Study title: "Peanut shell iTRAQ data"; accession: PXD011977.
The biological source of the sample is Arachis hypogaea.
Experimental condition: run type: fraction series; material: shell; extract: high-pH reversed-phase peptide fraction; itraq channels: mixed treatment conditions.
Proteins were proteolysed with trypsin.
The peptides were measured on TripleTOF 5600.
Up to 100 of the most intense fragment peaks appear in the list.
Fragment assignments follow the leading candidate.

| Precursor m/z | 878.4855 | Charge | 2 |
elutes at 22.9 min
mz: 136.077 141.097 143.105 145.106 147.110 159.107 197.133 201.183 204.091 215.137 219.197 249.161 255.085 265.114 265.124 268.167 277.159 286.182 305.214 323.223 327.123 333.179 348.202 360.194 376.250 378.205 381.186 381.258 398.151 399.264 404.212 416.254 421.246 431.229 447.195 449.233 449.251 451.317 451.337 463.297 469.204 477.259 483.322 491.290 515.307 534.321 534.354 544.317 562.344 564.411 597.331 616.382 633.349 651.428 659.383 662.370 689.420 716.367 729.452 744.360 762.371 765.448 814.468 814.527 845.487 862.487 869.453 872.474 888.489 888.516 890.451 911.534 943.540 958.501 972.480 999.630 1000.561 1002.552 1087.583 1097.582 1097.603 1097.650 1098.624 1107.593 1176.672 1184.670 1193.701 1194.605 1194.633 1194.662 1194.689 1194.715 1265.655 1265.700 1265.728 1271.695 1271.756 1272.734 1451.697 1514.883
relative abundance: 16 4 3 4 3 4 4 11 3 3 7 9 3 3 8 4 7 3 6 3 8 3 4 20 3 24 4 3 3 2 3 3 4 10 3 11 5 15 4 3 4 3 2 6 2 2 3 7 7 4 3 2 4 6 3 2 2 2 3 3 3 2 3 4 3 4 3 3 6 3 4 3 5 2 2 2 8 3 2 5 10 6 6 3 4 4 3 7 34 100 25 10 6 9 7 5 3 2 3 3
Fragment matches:
451.32	y1 +K[iTRAQ8plex]
564.41	y2 +L
651.43	y3 +S
943.54	y5 +EY
1000.56	y6 +G
1097.60	y7 +P
1194.66	y8 +P
1265.70	y9 +A
633.35	y9^2
215.14	b2 +IT
378.21	b3 +Y
491.29	b4 +I
659.38	b6 +AP
1176.67	y8-18
360.19	b3-18
544.32	b5-18
136.08	imm Y
305.21	whole tag
Peptide candidates:
  ITYIAPPGEYSLK[iTRAQ8plex] | 99%
Theoretical neutral mass: 1754.9761 Da | Bonds covered: 10 of 12 | Measured neutral mass: 1754.956 Da | Residues the ladder does not order: I1-T2, E9-Y10